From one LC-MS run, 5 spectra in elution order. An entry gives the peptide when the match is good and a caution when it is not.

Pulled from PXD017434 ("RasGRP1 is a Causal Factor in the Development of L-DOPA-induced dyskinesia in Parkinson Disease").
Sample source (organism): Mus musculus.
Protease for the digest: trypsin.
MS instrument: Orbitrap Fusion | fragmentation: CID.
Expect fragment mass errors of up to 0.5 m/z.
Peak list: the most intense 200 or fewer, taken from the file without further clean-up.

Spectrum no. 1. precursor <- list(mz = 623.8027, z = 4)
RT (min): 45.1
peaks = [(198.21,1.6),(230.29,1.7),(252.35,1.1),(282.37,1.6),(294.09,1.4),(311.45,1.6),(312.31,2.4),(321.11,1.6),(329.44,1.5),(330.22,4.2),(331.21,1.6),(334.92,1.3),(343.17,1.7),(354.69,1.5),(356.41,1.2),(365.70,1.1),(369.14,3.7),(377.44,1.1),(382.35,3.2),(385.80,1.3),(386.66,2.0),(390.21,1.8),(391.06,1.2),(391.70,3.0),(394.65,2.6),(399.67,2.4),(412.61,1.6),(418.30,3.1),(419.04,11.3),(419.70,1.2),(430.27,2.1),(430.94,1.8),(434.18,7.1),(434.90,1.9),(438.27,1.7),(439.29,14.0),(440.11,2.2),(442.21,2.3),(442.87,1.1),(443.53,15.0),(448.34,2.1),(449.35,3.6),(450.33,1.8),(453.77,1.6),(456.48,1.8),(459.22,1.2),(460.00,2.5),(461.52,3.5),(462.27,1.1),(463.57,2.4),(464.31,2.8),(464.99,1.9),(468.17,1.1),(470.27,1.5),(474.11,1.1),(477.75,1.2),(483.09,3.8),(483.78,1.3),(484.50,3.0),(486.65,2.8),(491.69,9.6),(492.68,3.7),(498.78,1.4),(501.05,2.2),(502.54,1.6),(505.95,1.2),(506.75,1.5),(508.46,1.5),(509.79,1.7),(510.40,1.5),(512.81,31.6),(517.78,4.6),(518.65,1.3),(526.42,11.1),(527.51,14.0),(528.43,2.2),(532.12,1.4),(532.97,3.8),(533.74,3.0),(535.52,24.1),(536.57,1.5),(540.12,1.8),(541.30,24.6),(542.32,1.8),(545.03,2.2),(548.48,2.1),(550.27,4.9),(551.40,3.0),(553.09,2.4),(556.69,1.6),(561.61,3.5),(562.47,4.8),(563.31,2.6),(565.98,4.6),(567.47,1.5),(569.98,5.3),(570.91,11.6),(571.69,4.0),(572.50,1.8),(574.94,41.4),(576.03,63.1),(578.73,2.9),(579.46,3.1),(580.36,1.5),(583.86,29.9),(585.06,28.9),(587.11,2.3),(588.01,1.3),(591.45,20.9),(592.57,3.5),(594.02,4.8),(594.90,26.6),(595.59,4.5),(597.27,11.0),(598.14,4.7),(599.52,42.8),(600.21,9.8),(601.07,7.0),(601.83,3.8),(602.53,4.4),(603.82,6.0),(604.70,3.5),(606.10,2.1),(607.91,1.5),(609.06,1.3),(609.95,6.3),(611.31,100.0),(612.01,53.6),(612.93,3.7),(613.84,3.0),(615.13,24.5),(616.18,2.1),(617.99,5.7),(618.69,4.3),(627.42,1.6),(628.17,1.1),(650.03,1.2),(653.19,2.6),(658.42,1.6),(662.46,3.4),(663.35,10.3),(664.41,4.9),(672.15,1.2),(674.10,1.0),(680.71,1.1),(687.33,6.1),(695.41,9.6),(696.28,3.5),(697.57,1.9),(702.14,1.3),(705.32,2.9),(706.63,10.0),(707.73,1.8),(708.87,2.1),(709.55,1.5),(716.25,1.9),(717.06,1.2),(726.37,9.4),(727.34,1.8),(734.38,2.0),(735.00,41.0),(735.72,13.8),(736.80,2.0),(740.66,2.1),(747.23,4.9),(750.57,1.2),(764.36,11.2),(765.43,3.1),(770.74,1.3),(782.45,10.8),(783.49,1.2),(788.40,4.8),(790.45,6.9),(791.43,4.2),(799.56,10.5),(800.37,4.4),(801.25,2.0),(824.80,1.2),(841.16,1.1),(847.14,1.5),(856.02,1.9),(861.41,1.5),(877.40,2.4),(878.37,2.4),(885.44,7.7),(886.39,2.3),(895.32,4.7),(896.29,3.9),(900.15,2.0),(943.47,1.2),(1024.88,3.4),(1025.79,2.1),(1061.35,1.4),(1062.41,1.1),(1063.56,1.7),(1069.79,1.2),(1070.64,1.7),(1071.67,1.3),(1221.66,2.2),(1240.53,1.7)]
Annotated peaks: 312.31 [y(2)] | 449.35 [y(3)] | 550.27 [y(4)] | 687.33 [y(5)] | 788.40 [y(6)] | 885.44 [y(7)] | 443.53 [y(7)++] | 535.52 [y(9)++] | 706.63 [y(13)++] | 735.00 [y(14)++] | 799.56 [y(15)++] | 600.21 [y(17)+++] | 695.41 [b(4)] | 782.45 [b(5)] | 512.81 [b(7)++] | 541.30 [b(8)++] | 597.27 [b(4)-H3PO4] | 764.36 [b(5)-H2O] | 611.31 [b(10)-H2O++] | 599.52 [precursor-H3PO4++++] | 598.14 [b(4)-H3PO4 isotope] | 696.28 [b(4) isotope] | 783.49 [b(5) isotope] | 886.39 [y(7) isotope]
Peptide candidates:
1. [TMT6plex]-AQS[Phospho]VSLEGSAPSPSPTHTHHR (90%)
2. [TMT6plex]-AQSVS[Phospho]LEGSAPSPSPTHTHHR (10%)
The peaks do not settle the modification site.
Organism: Mus musculus | Precursor neutral mass: 2491.182 Da

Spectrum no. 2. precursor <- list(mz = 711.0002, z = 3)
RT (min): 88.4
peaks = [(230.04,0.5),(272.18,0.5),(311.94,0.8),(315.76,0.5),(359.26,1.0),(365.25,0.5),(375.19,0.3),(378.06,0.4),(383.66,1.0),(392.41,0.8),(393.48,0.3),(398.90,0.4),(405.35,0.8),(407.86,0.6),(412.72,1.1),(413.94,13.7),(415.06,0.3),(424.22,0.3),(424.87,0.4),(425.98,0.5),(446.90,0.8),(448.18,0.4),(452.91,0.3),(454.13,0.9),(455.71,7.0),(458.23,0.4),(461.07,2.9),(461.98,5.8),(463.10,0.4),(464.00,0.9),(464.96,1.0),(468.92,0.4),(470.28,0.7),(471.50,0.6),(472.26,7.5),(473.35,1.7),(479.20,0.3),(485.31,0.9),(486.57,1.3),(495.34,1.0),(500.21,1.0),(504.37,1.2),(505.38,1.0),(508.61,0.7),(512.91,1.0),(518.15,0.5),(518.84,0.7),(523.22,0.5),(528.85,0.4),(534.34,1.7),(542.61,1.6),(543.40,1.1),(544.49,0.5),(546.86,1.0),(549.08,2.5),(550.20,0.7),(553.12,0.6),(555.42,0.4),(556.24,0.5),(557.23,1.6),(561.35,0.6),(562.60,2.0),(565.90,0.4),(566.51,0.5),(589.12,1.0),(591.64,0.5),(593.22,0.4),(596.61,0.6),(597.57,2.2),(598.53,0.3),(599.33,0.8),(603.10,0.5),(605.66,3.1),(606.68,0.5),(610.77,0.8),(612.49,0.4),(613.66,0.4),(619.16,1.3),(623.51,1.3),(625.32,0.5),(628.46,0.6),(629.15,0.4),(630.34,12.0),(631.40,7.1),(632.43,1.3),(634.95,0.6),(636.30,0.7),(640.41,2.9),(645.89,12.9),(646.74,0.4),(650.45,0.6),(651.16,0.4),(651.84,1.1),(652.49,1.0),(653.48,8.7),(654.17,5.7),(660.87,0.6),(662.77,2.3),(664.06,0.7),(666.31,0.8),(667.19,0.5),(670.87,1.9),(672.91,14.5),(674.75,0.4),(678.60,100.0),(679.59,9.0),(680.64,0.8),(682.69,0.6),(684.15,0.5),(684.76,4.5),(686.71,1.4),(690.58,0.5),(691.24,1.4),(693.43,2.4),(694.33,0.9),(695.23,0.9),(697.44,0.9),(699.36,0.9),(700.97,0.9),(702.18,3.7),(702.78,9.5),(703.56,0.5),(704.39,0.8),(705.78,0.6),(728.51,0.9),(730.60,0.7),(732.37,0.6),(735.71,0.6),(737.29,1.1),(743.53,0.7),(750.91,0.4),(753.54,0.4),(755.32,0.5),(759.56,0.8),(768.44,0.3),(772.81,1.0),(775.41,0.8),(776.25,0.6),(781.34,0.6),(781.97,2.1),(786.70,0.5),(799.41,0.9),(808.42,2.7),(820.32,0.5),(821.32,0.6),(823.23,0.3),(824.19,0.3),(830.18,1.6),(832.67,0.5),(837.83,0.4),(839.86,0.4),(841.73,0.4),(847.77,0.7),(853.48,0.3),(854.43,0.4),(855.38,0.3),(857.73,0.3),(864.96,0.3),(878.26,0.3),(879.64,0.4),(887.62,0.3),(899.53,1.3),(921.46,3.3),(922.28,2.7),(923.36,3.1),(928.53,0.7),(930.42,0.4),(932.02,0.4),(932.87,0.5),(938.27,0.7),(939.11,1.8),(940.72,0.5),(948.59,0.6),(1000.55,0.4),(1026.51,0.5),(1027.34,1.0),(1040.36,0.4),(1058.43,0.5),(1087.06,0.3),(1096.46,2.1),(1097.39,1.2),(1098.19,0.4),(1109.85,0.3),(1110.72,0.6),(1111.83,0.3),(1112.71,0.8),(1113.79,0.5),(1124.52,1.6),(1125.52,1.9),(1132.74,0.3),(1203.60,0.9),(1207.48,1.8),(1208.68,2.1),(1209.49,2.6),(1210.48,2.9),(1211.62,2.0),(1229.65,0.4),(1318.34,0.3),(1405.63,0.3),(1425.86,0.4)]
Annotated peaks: 413.94 [y(7)++] | 597.57 [y(10)++] | 654.17 [y(11)++] | 702.78 [y(12)++] | 808.42 [y(7)-H2O] | 1208.68 [y(11)-H3PO4] | 630.34 [b(4)-H3PO4] | 653.48 [b(9)++ or y(12)-H3PO4++] | 678.60 [precursor-H3PO4+++]
Peptide candidates:
1. [TMT6plex]-EMGT[Phospho]PLADT[Phospho]PTRPVTR (85%)
2. none of these (15%)
Organism: Mus musculus | Precursor neutral mass: 2129.979 Da

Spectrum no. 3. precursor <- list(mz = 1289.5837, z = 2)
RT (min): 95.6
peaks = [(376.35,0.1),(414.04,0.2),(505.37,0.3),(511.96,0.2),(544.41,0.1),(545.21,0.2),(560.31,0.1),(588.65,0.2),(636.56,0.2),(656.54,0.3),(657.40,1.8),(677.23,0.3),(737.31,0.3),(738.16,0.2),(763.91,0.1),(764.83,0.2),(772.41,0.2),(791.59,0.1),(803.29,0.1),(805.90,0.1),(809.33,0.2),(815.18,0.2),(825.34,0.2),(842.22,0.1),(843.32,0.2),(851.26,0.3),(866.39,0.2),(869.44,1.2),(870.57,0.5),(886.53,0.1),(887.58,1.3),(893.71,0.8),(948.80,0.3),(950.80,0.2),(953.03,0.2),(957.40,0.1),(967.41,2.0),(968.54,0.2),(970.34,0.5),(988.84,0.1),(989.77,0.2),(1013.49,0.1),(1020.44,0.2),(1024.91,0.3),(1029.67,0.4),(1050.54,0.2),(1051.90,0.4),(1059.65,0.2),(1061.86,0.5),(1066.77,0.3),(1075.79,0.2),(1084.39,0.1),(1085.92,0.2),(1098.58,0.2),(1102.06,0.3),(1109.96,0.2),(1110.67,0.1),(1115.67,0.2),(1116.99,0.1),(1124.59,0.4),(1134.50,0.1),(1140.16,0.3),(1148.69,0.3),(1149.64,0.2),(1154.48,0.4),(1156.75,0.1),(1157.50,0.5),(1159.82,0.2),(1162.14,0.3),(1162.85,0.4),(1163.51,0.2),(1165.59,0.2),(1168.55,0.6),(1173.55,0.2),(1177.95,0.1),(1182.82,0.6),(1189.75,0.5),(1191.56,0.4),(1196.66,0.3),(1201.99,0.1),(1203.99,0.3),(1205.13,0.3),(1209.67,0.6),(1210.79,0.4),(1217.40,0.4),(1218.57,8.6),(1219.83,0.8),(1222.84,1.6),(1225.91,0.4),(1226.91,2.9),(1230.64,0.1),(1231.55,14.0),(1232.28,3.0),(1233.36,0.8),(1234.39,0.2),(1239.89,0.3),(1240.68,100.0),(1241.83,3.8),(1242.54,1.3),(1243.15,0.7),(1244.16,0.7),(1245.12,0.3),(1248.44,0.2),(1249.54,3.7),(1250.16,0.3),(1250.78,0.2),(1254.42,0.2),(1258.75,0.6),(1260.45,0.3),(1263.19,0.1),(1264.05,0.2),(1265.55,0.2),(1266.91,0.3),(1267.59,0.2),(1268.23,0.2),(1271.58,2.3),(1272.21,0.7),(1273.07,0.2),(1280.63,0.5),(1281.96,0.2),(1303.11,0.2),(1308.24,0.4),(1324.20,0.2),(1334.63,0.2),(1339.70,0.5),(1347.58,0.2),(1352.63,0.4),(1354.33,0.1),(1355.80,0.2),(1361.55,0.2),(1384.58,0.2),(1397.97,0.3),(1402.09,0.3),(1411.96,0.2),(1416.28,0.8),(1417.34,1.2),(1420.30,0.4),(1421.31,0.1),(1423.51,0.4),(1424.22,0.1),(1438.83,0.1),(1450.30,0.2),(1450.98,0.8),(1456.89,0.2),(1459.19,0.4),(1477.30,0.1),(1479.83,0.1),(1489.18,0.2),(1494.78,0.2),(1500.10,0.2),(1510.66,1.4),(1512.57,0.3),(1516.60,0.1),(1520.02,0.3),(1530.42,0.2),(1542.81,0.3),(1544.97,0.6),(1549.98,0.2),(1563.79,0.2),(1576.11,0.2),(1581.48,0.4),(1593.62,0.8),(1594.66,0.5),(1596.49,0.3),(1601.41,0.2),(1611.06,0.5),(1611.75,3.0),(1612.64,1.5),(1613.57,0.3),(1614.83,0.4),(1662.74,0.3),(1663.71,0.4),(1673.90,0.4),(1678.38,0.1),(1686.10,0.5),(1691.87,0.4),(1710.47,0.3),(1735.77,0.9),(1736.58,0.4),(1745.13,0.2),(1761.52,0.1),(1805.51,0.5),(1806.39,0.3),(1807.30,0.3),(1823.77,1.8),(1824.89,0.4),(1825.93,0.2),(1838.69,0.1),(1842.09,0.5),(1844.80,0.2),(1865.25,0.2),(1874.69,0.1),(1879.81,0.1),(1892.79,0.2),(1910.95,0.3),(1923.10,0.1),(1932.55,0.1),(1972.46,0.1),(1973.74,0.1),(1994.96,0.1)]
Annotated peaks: 1611.75 [y(11)] | 657.40 [b(4)-H3PO4] | 1240.68 [precursor-H3PO4++] | 1612.64 [y(11) isotope]
Peptide candidates:
1. [TMT6plex]-TTRS[Phospho]PDTSAYC[Carbamidomethyl]YETMEK[TMT6plex] (70%)
2. [TMT6plex]-TT[Phospho]RSPDTSAYC[Carbamidomethyl]YETMEK[TMT6plex] (10%)
3. [TMT6plex]-T[Phospho]TRSPDTSAYC[Carbamidomethyl]YETMEK[TMT6plex] (10%)
The peaks do not settle the modification site.
Organism: Mus musculus | Precursor neutral mass: 2577.153 Da

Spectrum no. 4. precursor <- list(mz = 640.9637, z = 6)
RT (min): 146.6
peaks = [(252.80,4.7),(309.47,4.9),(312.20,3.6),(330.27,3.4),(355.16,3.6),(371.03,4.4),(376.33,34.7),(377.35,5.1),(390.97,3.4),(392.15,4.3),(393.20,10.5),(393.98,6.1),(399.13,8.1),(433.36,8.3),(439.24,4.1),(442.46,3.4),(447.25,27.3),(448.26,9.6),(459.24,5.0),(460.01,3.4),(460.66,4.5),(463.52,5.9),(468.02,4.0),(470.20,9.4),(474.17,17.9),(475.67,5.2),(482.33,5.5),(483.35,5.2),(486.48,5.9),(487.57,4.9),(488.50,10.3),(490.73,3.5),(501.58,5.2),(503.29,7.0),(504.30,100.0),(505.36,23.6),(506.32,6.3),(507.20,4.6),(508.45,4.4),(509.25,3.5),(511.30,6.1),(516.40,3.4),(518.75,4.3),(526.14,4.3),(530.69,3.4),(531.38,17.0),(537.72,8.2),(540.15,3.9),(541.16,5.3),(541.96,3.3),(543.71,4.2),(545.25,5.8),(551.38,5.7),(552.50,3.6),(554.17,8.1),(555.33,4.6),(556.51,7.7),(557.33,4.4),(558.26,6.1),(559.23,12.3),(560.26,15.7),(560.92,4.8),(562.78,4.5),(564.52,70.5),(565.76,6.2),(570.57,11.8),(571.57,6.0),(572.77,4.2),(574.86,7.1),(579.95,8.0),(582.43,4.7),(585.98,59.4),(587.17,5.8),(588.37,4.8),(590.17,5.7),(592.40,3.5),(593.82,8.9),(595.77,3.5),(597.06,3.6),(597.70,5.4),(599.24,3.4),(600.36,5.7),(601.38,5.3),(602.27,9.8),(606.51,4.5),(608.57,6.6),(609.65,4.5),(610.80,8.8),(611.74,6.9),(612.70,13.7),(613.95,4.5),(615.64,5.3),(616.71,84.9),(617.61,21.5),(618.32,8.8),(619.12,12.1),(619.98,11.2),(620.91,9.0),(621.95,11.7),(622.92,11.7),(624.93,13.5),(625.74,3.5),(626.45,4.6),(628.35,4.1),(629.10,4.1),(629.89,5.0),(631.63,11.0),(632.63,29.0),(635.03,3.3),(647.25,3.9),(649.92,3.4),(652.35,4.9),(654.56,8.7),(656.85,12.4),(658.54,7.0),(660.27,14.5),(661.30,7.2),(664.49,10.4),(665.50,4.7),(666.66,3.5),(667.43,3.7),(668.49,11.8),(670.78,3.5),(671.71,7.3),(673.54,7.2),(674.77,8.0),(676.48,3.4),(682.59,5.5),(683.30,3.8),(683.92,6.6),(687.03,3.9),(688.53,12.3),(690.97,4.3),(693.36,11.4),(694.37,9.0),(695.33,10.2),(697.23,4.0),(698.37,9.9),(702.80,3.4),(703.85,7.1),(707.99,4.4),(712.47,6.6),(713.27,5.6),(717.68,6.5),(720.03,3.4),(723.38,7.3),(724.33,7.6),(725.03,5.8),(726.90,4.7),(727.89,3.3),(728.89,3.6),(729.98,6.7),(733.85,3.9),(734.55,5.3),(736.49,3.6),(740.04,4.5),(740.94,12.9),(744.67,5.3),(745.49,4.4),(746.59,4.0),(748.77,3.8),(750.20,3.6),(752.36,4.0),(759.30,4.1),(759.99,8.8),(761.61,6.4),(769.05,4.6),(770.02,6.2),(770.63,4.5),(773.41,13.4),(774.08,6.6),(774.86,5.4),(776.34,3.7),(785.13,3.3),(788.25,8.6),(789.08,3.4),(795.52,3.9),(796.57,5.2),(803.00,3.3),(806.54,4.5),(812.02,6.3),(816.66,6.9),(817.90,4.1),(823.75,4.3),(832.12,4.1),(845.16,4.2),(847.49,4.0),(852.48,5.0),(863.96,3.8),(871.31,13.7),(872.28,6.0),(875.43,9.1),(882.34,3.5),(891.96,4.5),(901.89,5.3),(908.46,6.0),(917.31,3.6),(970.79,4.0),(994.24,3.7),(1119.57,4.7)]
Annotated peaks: 376.33 [y(1)] | 447.25 [y(2)] | 504.30 [y(3)] | 688.53 [y(5)] | 585.98 [y(10)++] | 559.23 [b(6)] | 660.27 [b(7)] | 788.25 [b(8)] | 399.13 [b(4)-H2O] | 470.20 [b(5)-H2O] | 624.93 [precursor-H3PO4^6] | 377.35 [y(1) isotope] | 448.26 [y(2) isotope] | 505.36 [y(3) isotope] | 661.30 [b(7) isotope] | 789.08 [b(8) isotope]
Peptide candidates:
1. [Acetyl]-AESSAATQS[Phospho]PSVSSSSSGAEPSALGGGGGSPGAC[Carbamidomethyl]PALGAK[TMT6plex] (35%)
2. [Acetyl]-AESSAATQSPS[Phospho]VSSSSSGAEPSALGGGGGSPGAC[Carbamidomethyl]PALGAK[TMT6plex] (15%)
3. [Acetyl]-AESSAATQSPSVS[Phospho]SSSSGAEPSALGGGGGSPGAC[Carbamidomethyl]PALGAK[TMT6plex] (10%)
4. [Acetyl]-AESSAATQSPSVSS[Phospho]SSSGAEPSALGGGGGSPGAC[Carbamidomethyl]PALGAK[TMT6plex] (5%)
5. none of these (35%)
The peaks do not settle the modification site.
Precursor neutral mass: 3839.739 Da

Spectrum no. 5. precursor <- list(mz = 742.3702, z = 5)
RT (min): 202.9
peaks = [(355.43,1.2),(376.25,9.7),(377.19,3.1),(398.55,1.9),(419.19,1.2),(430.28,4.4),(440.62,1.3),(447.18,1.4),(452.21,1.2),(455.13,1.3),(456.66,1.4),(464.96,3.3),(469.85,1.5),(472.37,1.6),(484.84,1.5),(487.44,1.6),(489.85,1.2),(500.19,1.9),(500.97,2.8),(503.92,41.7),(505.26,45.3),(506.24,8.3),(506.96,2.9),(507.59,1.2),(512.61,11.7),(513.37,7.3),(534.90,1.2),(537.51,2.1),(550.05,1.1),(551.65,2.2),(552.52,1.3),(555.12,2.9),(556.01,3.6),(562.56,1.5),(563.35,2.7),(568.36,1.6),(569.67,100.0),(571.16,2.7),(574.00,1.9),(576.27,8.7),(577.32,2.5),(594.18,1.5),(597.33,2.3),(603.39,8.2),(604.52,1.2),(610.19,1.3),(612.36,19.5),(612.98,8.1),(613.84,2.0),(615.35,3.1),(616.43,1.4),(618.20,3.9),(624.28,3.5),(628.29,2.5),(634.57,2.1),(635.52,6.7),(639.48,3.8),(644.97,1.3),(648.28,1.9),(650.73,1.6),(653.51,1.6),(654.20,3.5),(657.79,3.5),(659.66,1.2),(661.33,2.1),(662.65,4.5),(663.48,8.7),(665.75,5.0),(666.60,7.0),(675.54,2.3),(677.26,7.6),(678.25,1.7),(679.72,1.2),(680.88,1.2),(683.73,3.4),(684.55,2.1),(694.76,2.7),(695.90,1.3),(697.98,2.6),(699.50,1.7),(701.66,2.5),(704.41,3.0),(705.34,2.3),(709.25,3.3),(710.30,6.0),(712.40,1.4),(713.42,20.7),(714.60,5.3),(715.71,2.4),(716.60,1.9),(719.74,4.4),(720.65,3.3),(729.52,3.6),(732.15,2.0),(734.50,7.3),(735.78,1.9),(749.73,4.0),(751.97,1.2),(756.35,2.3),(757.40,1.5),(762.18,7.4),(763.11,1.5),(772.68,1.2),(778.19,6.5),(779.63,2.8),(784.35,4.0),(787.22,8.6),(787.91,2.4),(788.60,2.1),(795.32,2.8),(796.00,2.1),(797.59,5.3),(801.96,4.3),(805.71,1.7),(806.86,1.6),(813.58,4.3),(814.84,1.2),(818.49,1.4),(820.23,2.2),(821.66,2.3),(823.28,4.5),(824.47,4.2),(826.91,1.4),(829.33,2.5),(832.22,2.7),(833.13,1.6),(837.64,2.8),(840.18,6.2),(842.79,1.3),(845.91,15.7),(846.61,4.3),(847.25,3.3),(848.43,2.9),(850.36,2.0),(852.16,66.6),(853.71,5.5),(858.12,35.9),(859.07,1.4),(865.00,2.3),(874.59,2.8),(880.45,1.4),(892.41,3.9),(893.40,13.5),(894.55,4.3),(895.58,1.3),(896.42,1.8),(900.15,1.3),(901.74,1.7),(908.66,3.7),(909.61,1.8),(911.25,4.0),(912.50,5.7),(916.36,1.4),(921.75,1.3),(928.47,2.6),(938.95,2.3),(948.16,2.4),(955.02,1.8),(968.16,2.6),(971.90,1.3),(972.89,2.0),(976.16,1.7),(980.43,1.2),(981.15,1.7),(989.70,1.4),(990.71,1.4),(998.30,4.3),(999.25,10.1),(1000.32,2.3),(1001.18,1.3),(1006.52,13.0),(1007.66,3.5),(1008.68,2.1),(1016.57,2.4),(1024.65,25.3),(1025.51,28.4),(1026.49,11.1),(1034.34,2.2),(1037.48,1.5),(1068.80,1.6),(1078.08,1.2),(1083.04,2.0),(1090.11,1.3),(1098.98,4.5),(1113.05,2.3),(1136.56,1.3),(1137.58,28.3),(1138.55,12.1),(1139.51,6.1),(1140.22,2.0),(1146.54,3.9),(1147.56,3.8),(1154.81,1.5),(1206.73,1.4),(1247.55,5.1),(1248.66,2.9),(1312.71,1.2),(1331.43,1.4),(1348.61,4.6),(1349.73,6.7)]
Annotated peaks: 376.25 [y(1)] | 505.26 [y(2)] | 576.27 [y(3)] | 892.41 [y(7)] | 612.36 [y(10)++] | 713.42 [y(12)++] | 787.22 [y(13)++] | 624.28 [b(4)] | 1137.58 [b(9)] | 597.33 [b(5)-H3PO4] | 893.40 [b(7)-H2O] | 1006.52 [b(8)-H2O] | 377.19 [y(1) isotope] | 506.24 [y(2) isotope] | 577.32 [y(3) isotope] | 894.55 [b(7)-H2O isotope] | 1007.66 [b(8)-H2O isotope] | 1138.55 [b(9) isotope]
Peptide candidates:
1. [TMT6plex]-LGGS[Phospho]AESLIPGFQPTQGDAFTTPSFSAGTAEK[TMT6plex] (95%)
Organism: Mus musculus | Precursor neutral mass: 3706.815 Da